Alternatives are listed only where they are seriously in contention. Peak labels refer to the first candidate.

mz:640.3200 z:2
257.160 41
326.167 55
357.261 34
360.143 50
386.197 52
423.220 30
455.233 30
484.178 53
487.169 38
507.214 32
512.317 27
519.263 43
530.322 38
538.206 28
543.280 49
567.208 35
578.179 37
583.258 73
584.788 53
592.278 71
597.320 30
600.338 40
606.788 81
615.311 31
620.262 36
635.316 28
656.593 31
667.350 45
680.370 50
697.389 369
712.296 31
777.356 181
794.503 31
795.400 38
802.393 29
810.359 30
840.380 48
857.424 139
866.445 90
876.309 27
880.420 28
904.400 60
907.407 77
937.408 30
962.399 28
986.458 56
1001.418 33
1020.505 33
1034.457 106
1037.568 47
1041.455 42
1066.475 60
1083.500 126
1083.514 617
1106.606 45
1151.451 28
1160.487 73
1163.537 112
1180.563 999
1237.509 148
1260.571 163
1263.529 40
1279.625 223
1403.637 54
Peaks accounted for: {"y5": 600.34, "y6": 697.39, "y7": 857.42, "y8": 986.46, "y9": 1083.51, "y10": 1180.56, "b4": 423.22, "b5": 583.26, "b7": 777.36, "y2-18": 257.16, "y3-18": 386.20, "y6-17": 680.37, "y7-17": 840.38, "y9-17": 1066.48, "y10-17": 1163.54}
Putative IDs: {"VPPEC(+57.02)PPVEQK": "near certain"}
Mods: carbamidomethylation on C5 | Chemical formula: C56H90N14O18S | Monoisotopic mass: 1278.6278 Da | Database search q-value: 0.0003 | Observed mass: 1278.625 Da

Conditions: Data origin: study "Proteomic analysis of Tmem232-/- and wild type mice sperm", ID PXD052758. The specimen is from Mus musculus. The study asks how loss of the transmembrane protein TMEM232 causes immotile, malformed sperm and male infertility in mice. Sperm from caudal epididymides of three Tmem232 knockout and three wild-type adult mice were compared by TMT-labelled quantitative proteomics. Conditions of this sample: material: sperm from caudal epididymis; time: 8 weeks old; multiplexed genotypes: Tmem232 knockout and wild type. Digestion: trypsin. Instrument: timsTOF Pro. The software merged each recognised isotope cluster into one peak at charge 1.